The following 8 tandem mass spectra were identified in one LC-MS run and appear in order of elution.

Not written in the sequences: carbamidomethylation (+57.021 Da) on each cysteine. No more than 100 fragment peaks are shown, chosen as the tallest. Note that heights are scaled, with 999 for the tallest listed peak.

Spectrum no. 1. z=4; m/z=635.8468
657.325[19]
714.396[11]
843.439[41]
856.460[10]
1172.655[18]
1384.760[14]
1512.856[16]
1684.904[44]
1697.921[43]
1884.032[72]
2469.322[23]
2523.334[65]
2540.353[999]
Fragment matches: 714.396 (y6), 843.439 (y7 +E), 1384.760 (y12), 1512.856 (y13 +K), 1684.904 (y15 +GD), 1884.032 (y17 +AK), 657.325 (b6), 856.460 (b8 +AK), 1697.921 (b16), 2540.353 (precursor)
Match: RKAEGDAKGDKAKVKDEPQRRSA
Confidence in the match: probable, 90%

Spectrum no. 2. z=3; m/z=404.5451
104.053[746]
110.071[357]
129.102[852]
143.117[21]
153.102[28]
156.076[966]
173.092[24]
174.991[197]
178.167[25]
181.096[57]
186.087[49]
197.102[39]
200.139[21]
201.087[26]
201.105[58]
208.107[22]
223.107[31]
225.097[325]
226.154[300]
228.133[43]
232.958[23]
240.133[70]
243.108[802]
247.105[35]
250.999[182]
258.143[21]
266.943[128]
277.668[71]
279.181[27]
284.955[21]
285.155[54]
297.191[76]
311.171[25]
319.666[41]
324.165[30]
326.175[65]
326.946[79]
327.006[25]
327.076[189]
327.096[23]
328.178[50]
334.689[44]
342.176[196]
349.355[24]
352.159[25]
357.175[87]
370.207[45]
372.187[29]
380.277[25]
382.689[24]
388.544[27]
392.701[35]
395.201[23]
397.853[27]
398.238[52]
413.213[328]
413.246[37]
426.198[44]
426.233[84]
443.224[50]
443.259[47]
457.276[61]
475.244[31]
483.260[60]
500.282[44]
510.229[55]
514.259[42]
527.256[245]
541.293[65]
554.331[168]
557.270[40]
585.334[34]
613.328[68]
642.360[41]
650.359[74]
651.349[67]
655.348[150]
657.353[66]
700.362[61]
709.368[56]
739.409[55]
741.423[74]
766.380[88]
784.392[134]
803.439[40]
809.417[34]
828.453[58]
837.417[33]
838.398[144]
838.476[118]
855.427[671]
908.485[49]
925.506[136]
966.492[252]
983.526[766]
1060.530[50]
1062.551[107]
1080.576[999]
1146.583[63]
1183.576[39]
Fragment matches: 156.076 (y1 +H), 243.108 (y2 +S), 342.176 (y3 +V), 413.213 (y4 +A), 527.256 (y5 +N), 655.348 (y6 +K), 328.178 (y6++), 784.392 (y7 +E), 392.701 (y7++), 855.427 (y8 +A), 983.526 (y9 +K), 1080.576 (y10 +P), 557.270 (b5), 225.097 (y2-H2O), 324.165 (y3-H2O), 395.201 (y4-H2O), 510.229 (y5-NH3), 319.666 (y6-NH3++), 766.380 (y7-H2O), 837.417 (y8-H2O), 838.398 (y8-NH3), 966.492 (y9-NH3), 483.260 (y9-H2O++), 201.105 (a2), 173.092 (internal-AE-CO), 186.087 (internal-NA), 200.139 (internal-KA), 201.087 (internal-AE), 226.154 (internal-PK), 240.133 (internal-EK-H2O), 258.143 (internal-EK), 285.155 (internal-NAV), 297.191 (internal-PKA), 372.187 (internal-EKN), 413.246 (internal-KNAV), 426.233 (internal-PKAE), 443.224 (internal-AEKN), 457.276 (internal-KAEK), 554.331 (internal-PKAEK), 104.053 (Imm-M), 110.071 (Imm-H)
Match: MPKAEKNAVSH
Confidence in the match: secure, 99%

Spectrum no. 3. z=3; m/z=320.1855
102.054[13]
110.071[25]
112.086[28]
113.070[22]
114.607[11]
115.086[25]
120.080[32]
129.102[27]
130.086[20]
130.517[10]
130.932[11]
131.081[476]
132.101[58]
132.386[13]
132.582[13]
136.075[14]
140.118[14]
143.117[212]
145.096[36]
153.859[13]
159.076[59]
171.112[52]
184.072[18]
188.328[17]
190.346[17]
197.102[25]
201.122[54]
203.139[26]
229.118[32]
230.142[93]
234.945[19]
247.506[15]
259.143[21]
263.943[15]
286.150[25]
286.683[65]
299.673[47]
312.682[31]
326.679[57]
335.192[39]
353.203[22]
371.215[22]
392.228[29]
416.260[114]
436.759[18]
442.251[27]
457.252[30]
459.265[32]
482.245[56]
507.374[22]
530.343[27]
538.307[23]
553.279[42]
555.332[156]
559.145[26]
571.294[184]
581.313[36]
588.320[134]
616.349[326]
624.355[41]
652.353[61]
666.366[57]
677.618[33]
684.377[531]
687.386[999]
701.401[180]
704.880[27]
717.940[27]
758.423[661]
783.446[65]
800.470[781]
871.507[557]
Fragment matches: 132.101 (y1 +L), 203.139 (y2 +A), 416.260 (y4 +GR), 286.683 (y5++ +R), 701.401 (y6 +E), 800.470 (y7 +V), 871.507 (y8 +A), 159.076 (b2 +SA), 555.332 (y5-NH3), 684.377 (y6-NH3), 783.446 (y7-NH3), 392.228 (y7-NH3++), 131.081 (a2), 143.117 (internal-AV-CO), 171.112 (internal-AV), 201.122 (internal-VE-CO), 229.118 (internal-VE), 286.150 (internal-ER), 102.054 (Imm-E), 112.086 (Imm-R-NH3)
Match: SAVERGRAL
Confidence in the match: secure, 99%

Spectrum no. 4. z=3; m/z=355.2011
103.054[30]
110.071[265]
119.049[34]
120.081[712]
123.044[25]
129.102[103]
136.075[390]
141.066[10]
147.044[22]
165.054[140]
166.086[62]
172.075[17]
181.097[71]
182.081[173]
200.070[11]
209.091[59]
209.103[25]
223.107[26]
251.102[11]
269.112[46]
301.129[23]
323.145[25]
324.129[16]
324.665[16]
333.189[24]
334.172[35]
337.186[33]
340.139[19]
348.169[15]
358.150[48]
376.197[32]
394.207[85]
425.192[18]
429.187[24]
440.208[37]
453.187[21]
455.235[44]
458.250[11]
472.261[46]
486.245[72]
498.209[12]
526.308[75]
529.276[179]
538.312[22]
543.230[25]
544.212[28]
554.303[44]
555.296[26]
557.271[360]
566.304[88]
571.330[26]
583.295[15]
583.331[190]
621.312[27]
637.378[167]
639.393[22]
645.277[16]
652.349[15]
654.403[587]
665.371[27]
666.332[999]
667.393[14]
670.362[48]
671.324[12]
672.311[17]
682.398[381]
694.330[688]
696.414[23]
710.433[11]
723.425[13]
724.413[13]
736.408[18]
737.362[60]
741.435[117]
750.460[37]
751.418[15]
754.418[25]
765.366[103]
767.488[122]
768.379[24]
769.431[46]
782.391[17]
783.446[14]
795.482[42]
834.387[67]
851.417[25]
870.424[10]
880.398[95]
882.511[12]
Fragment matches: 182.081 (y1 +Y), 269.112 (y2 +S), 583.331 (b5), 682.398 (b6 +V), 795.482 (b7 +I), 882.511 (b8 +S), 251.102 (y2-H2O), 566.304 (b5-NH3), 665.371 (b6-NH3), 333.189 (b6-NH3++), 654.403 (a6), 767.488 (a7), 136.075 (Imm-Y)
Match: KPRSNVISY
Confidence in the match: secure, 99%

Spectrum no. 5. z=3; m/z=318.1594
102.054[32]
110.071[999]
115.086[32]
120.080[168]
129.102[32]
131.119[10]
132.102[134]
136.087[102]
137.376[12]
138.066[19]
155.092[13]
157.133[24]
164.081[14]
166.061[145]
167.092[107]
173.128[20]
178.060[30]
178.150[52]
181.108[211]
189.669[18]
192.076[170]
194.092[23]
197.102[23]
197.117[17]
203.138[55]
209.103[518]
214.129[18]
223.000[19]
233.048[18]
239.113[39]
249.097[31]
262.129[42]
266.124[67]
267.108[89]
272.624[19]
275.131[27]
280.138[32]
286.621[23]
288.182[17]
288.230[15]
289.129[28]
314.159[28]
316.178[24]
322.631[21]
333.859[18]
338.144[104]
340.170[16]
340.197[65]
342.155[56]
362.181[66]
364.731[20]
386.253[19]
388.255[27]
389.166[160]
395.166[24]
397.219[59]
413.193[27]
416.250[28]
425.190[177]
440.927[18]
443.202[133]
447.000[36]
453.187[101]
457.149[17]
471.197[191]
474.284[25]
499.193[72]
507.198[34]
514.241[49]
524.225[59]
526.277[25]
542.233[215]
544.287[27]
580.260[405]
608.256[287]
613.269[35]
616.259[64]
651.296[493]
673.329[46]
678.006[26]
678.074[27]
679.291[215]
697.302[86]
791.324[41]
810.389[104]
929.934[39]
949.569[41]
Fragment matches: 132.102 (y1 +L), 203.138 (y2 +A), 340.197 (y3 +H), 397.219 (y4 +G), 544.287 (y5 +F), 673.329 (y6 +E), 810.389 (y7 +H), 280.138 (b3 +AAH), 613.269 (b6 +EFG), 262.129 (b3-H2O), 115.086 (a2), 266.124 (internal-GHA), 338.144 (internal-AHE), 342.155 (internal-FGH), 413.193 (internal-FGHA), 471.197 (internal-HEFG), 102.054 (Imm-E), 110.071 (Imm-H), 120.080 (Imm-F)
Match: AAHEFGHAL
Confidence in the match: secure, 99%

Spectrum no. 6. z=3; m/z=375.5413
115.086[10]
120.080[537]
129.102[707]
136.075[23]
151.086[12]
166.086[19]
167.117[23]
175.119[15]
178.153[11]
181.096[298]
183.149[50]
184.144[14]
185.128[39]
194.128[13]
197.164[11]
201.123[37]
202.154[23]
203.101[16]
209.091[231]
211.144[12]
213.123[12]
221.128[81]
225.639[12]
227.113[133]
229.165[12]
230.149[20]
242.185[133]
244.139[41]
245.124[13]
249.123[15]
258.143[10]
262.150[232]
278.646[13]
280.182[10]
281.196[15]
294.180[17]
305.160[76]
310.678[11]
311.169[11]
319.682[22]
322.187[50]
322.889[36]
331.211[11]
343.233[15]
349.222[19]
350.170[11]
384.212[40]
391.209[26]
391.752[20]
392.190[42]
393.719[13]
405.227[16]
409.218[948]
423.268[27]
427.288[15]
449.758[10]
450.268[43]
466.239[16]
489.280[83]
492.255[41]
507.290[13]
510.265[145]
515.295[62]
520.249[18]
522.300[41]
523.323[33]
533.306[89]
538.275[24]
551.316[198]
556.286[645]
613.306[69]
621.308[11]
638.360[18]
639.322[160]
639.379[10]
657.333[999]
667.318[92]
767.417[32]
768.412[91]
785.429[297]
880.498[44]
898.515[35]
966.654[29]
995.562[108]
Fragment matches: 166.086 (y1 +F), 322.187 (y2 +R), 409.218 (y3 +S), 556.286 (y4 +F), 278.646 (y4++), 657.333 (y5 +T), 785.429 (y6 +K), 898.515 (y7 +I), 449.758 (y7++), 995.562 (y8 +P), 305.160 (y2-NH3), 391.209 (y3-H2O), 392.190 (y3-NH3), 538.275 (y4-H2O), 639.322 (y5-H2O), 767.417 (y6-H2O), 384.212 (y6-H2O++), 880.498 (y7-H2O), 489.280 (y8-H2O++), 209.091 (b2-H2O), 450.268 (b4-H2O), 225.639 (b4-H2O++), 551.316 (b5-H2O), 183.149 (internal-PI-CO), 202.154 (internal-KT-CO), 211.144 (internal-PI), 221.128 (internal-TF-CO), 230.149 (internal-KT), 242.185 (internal-IK), 244.139 (internal-SR), 249.123 (internal-TF), 343.233 (internal-IKT), 492.255 (internal-TFSR), 120.080 (Imm-F)
Match: EPIKTFSRF
Confidence in the match: secure, 99%

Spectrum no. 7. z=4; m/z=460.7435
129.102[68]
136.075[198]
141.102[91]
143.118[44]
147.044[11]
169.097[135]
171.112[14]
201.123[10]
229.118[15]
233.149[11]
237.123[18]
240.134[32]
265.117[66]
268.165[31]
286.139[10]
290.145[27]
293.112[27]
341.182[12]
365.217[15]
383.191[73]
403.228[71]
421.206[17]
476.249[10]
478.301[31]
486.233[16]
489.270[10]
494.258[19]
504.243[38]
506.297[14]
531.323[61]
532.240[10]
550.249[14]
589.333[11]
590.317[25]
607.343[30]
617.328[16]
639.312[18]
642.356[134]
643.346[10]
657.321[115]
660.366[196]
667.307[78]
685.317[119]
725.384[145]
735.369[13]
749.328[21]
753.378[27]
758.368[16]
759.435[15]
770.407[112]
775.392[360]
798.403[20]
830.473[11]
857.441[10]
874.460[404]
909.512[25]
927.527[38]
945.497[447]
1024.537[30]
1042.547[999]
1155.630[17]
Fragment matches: 290.145 (y2 +RD), 403.228 (y3 +L), 531.323 (y4 +K), 660.366 (y5 +E), 775.392 (y6 +D), 874.460 (y7 +V), 945.497 (y8 +A), 1042.547 (y9 +P), 1155.630 (y10 +L), 293.112 (b2 +YE), 421.206 (b3 +K), 685.317 (b5 +TY), 798.403 (b6 +L), 642.356 (y5-H2O), 758.368 (y6-NH3), 857.441 (y7-NH3), 1024.537 (y9-H2O), 504.243 (b4-H2O), 667.307 (b5-H2O), 265.117 (a2), 657.321 (a5), 770.407 (a6), 141.102 (internal-PA-CO), 143.118 (internal-AV-CO), 169.097 (internal-PA), 171.112 (internal-AV), 268.165 (internal-PAV), 286.139 (internal-AVD), 383.191 (internal-PAVD), 506.297 (internal-KTYL), 136.075 (Imm-Y)
Match: YEKTYLPAVDEKLRD
Confidence in the match: secure, 99%

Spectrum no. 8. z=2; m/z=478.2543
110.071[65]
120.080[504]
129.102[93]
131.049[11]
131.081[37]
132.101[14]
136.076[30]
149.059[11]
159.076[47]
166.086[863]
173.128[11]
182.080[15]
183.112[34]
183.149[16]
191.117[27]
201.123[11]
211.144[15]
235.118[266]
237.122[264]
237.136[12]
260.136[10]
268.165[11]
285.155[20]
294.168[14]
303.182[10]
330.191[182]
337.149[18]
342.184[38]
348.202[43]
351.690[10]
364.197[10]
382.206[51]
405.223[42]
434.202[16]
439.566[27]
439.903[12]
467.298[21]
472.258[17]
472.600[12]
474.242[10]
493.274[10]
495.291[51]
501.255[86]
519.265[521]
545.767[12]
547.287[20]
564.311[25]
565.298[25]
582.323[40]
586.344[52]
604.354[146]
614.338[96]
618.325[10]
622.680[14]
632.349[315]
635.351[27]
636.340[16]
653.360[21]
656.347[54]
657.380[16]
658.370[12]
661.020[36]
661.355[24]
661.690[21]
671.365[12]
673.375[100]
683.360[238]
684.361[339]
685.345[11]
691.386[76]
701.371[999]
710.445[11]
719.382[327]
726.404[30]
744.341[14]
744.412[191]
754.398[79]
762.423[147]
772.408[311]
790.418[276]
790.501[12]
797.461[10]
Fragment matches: 166.086 (y1 +F), 237.122 (y2 +A), 235.118 (b2 +HP), 348.202 (b3 +L), 405.223 (b4 +G), 519.265 (b5 +N), 260.136 (b5++), 632.349 (b6 +L), 719.382 (b7 +S), 790.418 (b8 +A), 330.191 (b3-H2O), 501.255 (b5-H2O), 614.338 (b6-H2O), 701.371 (b7-H2O), 772.408 (b8-H2O), 604.354 (a6), 691.386 (a7), 762.423 (a8), 131.081 (internal-SA-CO), 159.076 (internal-SA), 173.128 (internal-LS-CO), 183.112 (internal-LS-H2O), 183.149 (internal-PL-CO), 201.123 (internal-LS), 211.144 (internal-PL), 268.165 (internal-PLG), 285.155 (internal-LGN), 382.206 (internal-PLGN), 495.291 (internal-PLGNL), 582.323 (internal-PLGNLS), 110.071 (Imm-H), 120.080 (Imm-F)
Match: HPLGNLSAF
Confidence in the match: secure, 99%

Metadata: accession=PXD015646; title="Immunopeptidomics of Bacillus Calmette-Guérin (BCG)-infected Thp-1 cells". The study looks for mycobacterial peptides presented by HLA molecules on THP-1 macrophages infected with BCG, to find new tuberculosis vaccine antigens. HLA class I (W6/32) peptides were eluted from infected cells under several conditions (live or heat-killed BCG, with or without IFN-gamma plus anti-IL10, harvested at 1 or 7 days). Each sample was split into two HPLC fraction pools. Experimental condition: organism: Homo sapiens infected with Mycobacterium bovis BCG; strain: THP-1; material: macrophage-like cells (PMA-differentiated); treatment: infection with BCG-GFP; extract: HLA class I-bound peptides (W6/32 immunoprecipitation); fraction: pooled even HPLC fractions. No enzymatic digestion preceded the measurement of these peptides. Data were collected on Orbitrap Fusion Lumos.